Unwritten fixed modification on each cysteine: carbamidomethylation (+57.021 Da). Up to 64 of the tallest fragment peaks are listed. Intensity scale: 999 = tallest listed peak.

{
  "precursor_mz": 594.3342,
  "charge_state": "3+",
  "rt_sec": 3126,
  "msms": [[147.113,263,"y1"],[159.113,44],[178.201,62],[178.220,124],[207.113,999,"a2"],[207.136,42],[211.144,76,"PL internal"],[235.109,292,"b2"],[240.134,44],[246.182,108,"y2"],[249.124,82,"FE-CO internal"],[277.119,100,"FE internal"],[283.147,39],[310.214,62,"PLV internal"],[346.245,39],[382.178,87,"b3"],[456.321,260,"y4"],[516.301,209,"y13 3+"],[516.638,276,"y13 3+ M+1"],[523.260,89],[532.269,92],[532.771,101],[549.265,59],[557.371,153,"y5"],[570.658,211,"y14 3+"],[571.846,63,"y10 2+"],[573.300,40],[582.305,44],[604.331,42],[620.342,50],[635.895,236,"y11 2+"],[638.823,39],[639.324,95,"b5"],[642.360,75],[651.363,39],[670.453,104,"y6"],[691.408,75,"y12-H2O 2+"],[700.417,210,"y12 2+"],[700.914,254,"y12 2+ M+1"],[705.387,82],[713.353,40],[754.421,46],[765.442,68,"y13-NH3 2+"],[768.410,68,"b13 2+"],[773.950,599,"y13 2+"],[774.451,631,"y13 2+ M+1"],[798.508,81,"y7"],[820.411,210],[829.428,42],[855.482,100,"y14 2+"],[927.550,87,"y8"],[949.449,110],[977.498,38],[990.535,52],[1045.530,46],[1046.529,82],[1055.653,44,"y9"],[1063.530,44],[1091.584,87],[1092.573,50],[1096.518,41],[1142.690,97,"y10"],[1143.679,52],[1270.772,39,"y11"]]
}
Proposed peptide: AYFEKSKEQLTPLVK, confident, 99%
PTMs: none | Molecular formula: C83H133N19O24 | Calculated monoisotopic mass: 1779.9771 Da | Error: +2.1 ppm | Backbone bonds with an ion: 13 of 14 | Precursor neutral mass: 1779.981 Da | Order taken from the database: P12-L13
Probably co-isolated: KLYHSEAFSVNFEDTEEAKK [z=4] - y3 346.245, y5 604.331, y7 820.411, b7 829.428, y8 949.449, b9 1063.530, y9 1096.518

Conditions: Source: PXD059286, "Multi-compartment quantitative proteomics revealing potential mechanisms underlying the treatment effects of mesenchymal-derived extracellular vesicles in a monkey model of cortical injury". The sample was sourced from Macaca mulatta. Experimental condition: material: depleted plasma; health: cortical injury of primary motor cortex; time: 14 days after injury (before second infusion). Digestion protease: trypsin. Tandem mass spectra were obtained on Orbitrap Fusion Lumos by means of HCD fragmentation.